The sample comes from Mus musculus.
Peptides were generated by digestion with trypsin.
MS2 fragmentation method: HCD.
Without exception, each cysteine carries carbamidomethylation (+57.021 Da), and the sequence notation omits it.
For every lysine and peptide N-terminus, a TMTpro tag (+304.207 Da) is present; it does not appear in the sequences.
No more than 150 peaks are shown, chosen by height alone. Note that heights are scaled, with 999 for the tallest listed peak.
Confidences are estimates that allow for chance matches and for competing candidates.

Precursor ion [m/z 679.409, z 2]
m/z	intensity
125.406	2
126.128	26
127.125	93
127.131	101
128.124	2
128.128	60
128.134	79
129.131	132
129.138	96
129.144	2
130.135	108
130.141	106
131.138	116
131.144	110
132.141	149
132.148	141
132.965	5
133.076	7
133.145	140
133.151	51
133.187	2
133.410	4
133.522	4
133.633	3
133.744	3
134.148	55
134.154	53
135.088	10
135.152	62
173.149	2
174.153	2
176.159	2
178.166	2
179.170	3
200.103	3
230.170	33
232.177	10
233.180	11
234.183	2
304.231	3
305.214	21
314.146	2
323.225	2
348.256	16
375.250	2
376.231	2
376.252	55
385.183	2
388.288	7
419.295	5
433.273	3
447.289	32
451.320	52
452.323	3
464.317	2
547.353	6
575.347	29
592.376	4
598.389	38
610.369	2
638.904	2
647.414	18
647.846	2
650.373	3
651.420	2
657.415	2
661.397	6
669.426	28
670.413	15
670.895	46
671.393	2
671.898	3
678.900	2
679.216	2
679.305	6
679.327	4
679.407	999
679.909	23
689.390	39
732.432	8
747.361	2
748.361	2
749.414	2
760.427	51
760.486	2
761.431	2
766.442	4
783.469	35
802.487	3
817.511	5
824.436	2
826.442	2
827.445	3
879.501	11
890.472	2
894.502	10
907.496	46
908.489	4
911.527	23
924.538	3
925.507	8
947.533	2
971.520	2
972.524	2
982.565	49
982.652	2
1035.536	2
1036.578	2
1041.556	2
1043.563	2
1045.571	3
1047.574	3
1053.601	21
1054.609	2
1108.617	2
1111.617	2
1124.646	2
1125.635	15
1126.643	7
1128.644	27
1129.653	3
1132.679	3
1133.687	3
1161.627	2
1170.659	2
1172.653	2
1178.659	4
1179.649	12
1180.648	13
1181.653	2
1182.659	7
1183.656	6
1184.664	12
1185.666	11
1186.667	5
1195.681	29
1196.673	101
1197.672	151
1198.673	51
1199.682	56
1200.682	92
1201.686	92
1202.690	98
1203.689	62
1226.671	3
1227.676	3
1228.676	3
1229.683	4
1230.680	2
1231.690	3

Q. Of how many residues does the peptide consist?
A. Residue count: 7.

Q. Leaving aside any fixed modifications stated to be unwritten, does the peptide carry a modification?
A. Negative.

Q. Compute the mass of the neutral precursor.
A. M = (m/z − 1.00728) × 2 = 1356.803 Da.

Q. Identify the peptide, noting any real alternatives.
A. AAQNAFK
Conf.: 0.99

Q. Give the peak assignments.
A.
prec^2: 679.407
reporter: 132.141
reporter: 132.148
reporter: 133.145
reporter: 129.131
reporter: 131.138
reporter: 131.144
reporter: 130.135
reporter: 130.141
reporter: 127.131
reporter: 129.138
reporter: 127.125
reporter: 128.134
reporter: 135.152
reporter: 128.128
b1: 376.252
reporter: 134.148
reporter: 134.154
y1: 451.320
b5: 760.427
reporter: 133.151
y6: 982.565
prec-NH3^2: 670.895
b6: 907.496
b4: 689.390
y2: 598.389
y4: 783.469
b2: 447.289
b3: 575.347
y3: 669.426
reporter: 126.128
prec^2 13C: 679.909
y5: 911.527
tag ion: 305.214
a1: 348.256
a6: 879.501
y5-NH3: 894.502
a5: 732.432
a3: 547.353
a4: 661.397
a2: 419.295
y4-NH3: 766.442
y1 13C: 452.323
int AQN: 314.146
reporter: 129.144
b5 13C: 761.431
y3-H2O: 651.420
b6-NH3: 890.472
int AQNA: 385.183
prec-NH3^2 13C: 671.393
reporter: 128.124

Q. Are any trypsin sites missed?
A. Count: 0.